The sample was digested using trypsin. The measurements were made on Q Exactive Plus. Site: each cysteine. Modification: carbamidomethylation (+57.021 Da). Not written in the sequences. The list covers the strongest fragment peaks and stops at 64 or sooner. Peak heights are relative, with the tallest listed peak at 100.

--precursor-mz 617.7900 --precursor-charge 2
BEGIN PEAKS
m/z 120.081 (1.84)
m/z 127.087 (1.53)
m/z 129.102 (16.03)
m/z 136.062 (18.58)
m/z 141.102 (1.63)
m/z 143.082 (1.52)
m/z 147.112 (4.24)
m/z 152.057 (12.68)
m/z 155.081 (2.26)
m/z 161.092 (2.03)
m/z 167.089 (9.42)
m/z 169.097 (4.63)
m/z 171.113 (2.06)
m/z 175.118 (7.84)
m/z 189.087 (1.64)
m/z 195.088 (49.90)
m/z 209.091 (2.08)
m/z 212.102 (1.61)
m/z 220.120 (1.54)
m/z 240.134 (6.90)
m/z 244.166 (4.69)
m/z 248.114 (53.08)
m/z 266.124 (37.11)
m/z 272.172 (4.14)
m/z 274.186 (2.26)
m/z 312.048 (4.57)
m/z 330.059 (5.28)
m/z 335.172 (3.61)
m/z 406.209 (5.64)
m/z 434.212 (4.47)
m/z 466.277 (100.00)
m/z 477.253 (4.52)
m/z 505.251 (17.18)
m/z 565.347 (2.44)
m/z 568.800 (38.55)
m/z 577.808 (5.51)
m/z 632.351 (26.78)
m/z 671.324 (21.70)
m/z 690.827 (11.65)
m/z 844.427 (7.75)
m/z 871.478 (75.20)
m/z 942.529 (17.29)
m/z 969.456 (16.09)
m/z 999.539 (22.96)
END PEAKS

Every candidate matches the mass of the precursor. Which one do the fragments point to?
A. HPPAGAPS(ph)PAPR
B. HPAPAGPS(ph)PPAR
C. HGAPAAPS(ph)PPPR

Choose C, HGAPAAPS(ph)PPPR.

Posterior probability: 0.99
Peak labels: 141.102 [int AP-28] | 143.082 [int AA] | 169.097 [int AP] | 175.118 [y1] | 195.088 [b2] | 240.134 [int APA] | 248.114 [b3-18] | 266.124 [b3] | 272.172 [y2] | 434.212 [b5] | 466.277 [y4] | 477.253 [a6] | 505.251 [b6] | 568.800 [parent-98^2] | 632.351 [y6-98] | 671.324 [b8-98] | 871.478 [y9-98] | 969.456 [y9] | 999.539 [y11-98]